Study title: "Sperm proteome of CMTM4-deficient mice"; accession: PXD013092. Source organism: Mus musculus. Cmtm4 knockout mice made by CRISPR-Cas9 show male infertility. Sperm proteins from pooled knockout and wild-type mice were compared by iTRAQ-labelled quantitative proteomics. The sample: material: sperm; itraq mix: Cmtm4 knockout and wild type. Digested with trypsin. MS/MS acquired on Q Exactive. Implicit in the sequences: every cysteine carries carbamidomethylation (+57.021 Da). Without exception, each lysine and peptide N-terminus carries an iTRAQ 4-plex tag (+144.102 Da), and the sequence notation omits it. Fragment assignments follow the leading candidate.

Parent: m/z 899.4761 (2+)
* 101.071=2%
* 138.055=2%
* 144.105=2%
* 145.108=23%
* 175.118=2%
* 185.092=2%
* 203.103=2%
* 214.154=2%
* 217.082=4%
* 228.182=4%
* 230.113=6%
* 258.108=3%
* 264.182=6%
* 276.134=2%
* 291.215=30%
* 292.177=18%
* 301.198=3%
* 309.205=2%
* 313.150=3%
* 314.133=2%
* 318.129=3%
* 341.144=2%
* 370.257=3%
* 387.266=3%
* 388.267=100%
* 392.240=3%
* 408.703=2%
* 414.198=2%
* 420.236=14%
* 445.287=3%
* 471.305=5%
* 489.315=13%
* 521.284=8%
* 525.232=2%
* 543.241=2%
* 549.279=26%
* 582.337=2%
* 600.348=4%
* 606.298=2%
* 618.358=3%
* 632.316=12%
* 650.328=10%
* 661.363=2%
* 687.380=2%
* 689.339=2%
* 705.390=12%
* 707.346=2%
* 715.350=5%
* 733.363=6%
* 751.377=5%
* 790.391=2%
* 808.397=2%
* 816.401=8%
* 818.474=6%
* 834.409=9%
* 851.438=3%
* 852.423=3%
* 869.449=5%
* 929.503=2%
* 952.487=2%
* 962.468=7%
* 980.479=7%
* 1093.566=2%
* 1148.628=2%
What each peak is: {"y1": 291.22, "y2": 388.27, "y3": 489.32, "y4": 618.36, "y5": 705.39, "y6": 818.47, "y9": 1148.63, "b1": 292.18, "b2": 420.24, "b3": 549.28, "b4": 650.33, "b5": 751.38, "b6": 852.42, "b7": 980.48, "b8": 1093.57, "y2-H2O": 370.26, "y3-H2O": 471.31, "y4-H2O": 600.35, "y5-H2O": 687.38, "y7-NH3": 929.50, "b4-H2O": 632.32, "b5-H2O": 733.36, "b6-H2O": 834.41, "b7-H2O": 962.47, "a1": 264.18, "a2": 392.24, "a3": 521.28, "a7": 952.49, "int. TT-H2O": 185.09, "int. TT": 203.10, "int. SE": 217.08, "int. TQ": 230.11, "int. QE": 258.11, "int. SET": 318.13, "imm. Q": 101.07, "cleaved tag": 145.11}
Proposed sequence: FQETTTQISETPK, confident, 99%
Modified residues: only the fixed ones | Formula: C73[13C]6H128N18[15N]2O27 | Monoisotopic mass: 1796.9400 Da | Bond coverage: 12 of 12 | Protein: Leucine rich repeat containing 37 (Lrrc37, A2A9H6) | Species: Mus musculus | Neutral mass: 1796.938 Da